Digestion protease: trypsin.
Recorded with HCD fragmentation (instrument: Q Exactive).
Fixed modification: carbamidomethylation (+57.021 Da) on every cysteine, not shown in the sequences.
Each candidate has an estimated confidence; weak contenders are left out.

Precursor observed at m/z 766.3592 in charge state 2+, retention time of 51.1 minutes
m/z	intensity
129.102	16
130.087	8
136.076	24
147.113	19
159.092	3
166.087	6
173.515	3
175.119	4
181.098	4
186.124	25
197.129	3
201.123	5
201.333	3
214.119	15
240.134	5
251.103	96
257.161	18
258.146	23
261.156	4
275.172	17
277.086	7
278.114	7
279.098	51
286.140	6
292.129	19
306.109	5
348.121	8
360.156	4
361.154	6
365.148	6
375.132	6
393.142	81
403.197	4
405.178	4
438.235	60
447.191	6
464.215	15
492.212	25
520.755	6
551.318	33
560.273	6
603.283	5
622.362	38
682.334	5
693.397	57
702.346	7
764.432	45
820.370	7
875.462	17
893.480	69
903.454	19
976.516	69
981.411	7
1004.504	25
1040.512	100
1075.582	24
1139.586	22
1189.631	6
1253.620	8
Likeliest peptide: DYNVM[Oxidation]EAAALYQK
P(correct): 99%
Modifications: oxidation on M5 | Formula: C67H102N16O23S | Error: +0.9 ppm | Bond coverage: 11 of 12 | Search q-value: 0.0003 | Neutral mass: 1530.704 Da | Residues whose order the peaks leave open: D1-Y2
Ions assigned:
| m/z | ion |
|---|---|
| 1040.512 | y9 |
| 251.103 | a2 |
| 393.142 | b3 |
| 893.480 | y8 |
| 976.516 | y9-CH4SO |
| 438.235 | y3 |
| 693.397 | y6 |
| 279.098 | b2 |
| 764.432 | y7 |
| 622.362 | y5 |
| 551.318 | y4 |
| 186.124 | internal NV-CO |
| 492.212 | b4 |
| 136.076 | immonium Y |
| 1075.582 | y10-CH4SO |
| 258.146 | y2-NH3 |
| 1139.586 | y10 |
| 147.113 | y1 |
| 292.129 | internal YQ |
| 257.161 | y2-H2O |
| 275.172 | y2 |
| 875.462 | y8-H2O |
| 129.102 | y1-H2O |
| 464.215 | a4 |
| 214.119 | internal NV |
| 1253.620 | y11 |
| 130.087 | y1-NH3 |
| 348.121 | internal M[Oxidation]EA |
| 278.114 | internal YN |
| 277.086 | internal M[Oxidation]E |
| 981.411 | b9 |
| 375.132 | b3-H2O |
| 361.154 | internal NVM[Oxidation] |
| 1189.631 | y11-CH4SO |
| 520.755 | y9^2+ |
| 447.191 | internal VM[Oxidation]EA |
| 365.148 | a3 |